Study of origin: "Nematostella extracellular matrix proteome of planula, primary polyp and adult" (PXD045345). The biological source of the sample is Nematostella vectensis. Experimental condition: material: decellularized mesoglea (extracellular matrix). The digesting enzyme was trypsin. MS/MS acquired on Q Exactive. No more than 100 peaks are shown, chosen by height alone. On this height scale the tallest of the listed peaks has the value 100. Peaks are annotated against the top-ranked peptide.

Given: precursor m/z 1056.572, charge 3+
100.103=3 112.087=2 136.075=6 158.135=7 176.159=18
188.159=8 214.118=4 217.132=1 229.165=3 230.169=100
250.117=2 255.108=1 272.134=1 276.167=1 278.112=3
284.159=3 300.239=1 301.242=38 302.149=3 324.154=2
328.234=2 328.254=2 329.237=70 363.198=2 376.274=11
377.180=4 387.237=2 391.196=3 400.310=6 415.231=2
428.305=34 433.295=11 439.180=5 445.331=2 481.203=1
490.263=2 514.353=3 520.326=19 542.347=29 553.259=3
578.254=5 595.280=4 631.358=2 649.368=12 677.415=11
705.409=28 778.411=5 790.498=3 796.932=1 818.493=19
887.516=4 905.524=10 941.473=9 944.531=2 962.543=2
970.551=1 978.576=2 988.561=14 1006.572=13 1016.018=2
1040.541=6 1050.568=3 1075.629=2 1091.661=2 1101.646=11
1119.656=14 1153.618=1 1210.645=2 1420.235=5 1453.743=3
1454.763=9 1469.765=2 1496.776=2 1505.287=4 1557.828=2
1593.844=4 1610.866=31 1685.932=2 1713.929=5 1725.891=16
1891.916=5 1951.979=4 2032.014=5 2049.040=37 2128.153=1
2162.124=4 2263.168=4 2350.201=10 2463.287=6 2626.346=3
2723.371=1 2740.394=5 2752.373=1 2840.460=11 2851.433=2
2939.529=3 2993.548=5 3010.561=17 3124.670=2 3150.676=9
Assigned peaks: [(376.274, "y1 +K[TMT6plex]"), (433.295, "y2 +G"), (520.326, "y3 +S"), (649.368, "y4 +E"), (778.411, "y5 +E"), (941.473, "y6 +Y"), (1040.541, "y7 +V"), (1153.618, "y8 +I"), (1210.645, "y9 +G"), (1454.763, "y11 +PF"), (1610.866, "y12 +R"), (1725.891, "y13 +D"), (1951.979, "y15 +PE"), (2049.040, "y16 +P"), (2162.124, "y17 +L"), (2263.168, "y18 +T"), (2350.201, "y19 +S"), (2463.287, "y20 +L"), (2626.346, "y21 +Y"), (2740.394, "y22 +N"), (1420.235, "y23^2 +V"), (329.237, "b1 +[TMT6plex]-V"), (428.305, "b2 +V"), (542.347, "b3 +N"), (705.409, "b4 +Y"), (818.493, "b5 +L"), (905.524, "b6 +S"), (1006.572, "b7 +T"), (1119.656, "b8 +L"), (1557.828, "b12"), (1713.929, "b13 +R"), (2128.153, "b17"), (631.358, "y4-18"), (1593.844, "y12-17"), (796.932, "y12-18^2"), (2032.014, "y16-17"), (1016.018, "y16-18^2"), (2723.371, "y22-17"), (887.516, "b6-18"), (988.561, "b7-18"), (1101.646, "b8-18"), (301.242, "a1"), (400.310, "a2"), (514.353, "a3"), (677.415, "a4"), (790.498, "a5"), (978.576, "a7"), (1091.661, "a8"), (1685.932, "a13"), (1050.568, "precursor-18^3"), (214.118, "int VN"), (250.117, "int NY-28"), (272.134, "int DR"), (278.112, "int NY"), (302.149, "int PFG"), (324.154, "int PPE"), (377.180, "int VNY"), (391.196, "int NYL"), (415.231, "int PFGI"), (439.180, "int PPED"), (490.263, "int VNYL"), (595.280, "int PPEDR"), (112.087, "imm(R-17)"), (136.075, "imm(Y)"), (230.169, "tag ion")]
Candidates, best first:
- [TMT6plex]-VVNYLSTLPPEDRPFGIVYEESGK[TMT6plex] - 0.99
Mods: a TMT 6/10/11-plex tag on the N-terminus and a TMT 6/10/11-plex tag on K24; Chemical formula: C140[13C]8H229N31[15N]2O43; Share of listed intensity explained: 84%; Backbone bonds with an ion: 21 of 23; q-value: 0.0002; From protein: Uncharacterized protein (NEMVEDRAFT_v1g246312, A7SN52); Protein positions: 198-221; Order taken from the database: P10-E11, P14-F15